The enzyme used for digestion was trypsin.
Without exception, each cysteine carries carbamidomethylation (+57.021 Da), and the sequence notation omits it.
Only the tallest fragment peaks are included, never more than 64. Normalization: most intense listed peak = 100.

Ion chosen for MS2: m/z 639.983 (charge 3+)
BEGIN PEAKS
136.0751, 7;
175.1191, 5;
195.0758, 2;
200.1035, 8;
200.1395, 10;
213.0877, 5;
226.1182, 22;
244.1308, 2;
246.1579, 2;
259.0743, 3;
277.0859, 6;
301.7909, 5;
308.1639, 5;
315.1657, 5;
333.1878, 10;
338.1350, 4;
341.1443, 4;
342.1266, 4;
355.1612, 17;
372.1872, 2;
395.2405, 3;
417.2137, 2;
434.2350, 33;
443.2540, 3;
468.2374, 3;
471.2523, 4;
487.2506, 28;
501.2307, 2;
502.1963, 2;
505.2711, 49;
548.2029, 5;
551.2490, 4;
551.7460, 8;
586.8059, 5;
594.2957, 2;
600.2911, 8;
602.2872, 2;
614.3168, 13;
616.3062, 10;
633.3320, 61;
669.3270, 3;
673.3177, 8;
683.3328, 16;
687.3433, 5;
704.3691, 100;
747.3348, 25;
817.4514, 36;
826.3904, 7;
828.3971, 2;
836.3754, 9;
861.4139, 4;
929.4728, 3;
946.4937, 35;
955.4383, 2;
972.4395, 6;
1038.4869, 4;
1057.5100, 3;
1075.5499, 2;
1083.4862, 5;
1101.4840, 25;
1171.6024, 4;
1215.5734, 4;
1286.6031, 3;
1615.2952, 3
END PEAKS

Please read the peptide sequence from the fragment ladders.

The neutral mass is 1916.927 Da for the 3+ precursor at m/z 639.983.

y ladder, read from the C-terminal end, beginning with water plus a proton (19.018):
y1 175.1191: +156.1013 = R
y2 246.1579: +71.0388 = A
y3 333.1878: +87.0299 = S
y4 434.2350: +101.0472 = T
y5 505.2711: +71.0361 = A
y6 633.3320: +128.0609 = Q
y7 704.3691: +71.0371 = A
y8 817.4514: +113.0823 = L/I
y9 946.4937: +129.0423 = E
y11 1171.6024: +225.1087 = possibly P + Q (order not shown)
From: last y ion; to: whole peptide (MH+); difference: 746.33 = an unresolved gap

b series (read from the N-terminus; start 1.007, a proton):
b2 200.1395: +199.1322 = possibly A + K (order not shown)
b3 315.1657: +115.0262 = D
b4 372.1872: +57.0215 = G
b5 471.2523: +99.0651 = V
b6 600.2911: +129.0388 = E
b7 747.3348: +147.0437 = M(+15.99)
b9 972.4395: +225.1047 = possibly P + Q (order not shown)
b10 1101.4840: +129.0445 = E

What the steps support is {199.1322}DGVEM(ox){225.1047}ELAQATSAR; they leave the rest open. Leu and Ile weigh the same, so both are written L.

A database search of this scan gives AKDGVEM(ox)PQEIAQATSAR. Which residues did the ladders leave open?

AK weighs 199.132, for the gap of 199.1322.
PQ weighs 225.111, for the gap of 225.1047.
Peptide mass: 1916.926 Da (calculated).

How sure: 99%
Fragment assignments:
ion	m/z
y1	175.1191
internal-AQ	200.1035
b2	200.1395
internal-PQ	226.1182
y5-H2O^2	244.1308
y2	246.1579
internal-EM(ox)-H2O	259.0743
internal-EM(ox)	277.0859
y6-H2O^2	308.1639
b3	315.1657
y3	333.1878
b4-NH3	355.1612
b4	372.1872
y4-NH3	417.2137
y4	434.2350
b5	471.2523
internal-EM(ox)PQ	502.1963
y5	505.2711
b10^2	551.2490
b6	600.2911
y6-NH3	616.3062
y6	633.3320
b7-CH4SO	683.3328
y7-NH3	687.3433
y7	704.3691
b7	747.3348
y8	817.4514
y9-NH3	929.4728
y9	946.4937
b9	972.4395
b10-H2O	1083.4862
b10	1101.4840
y11	1171.6024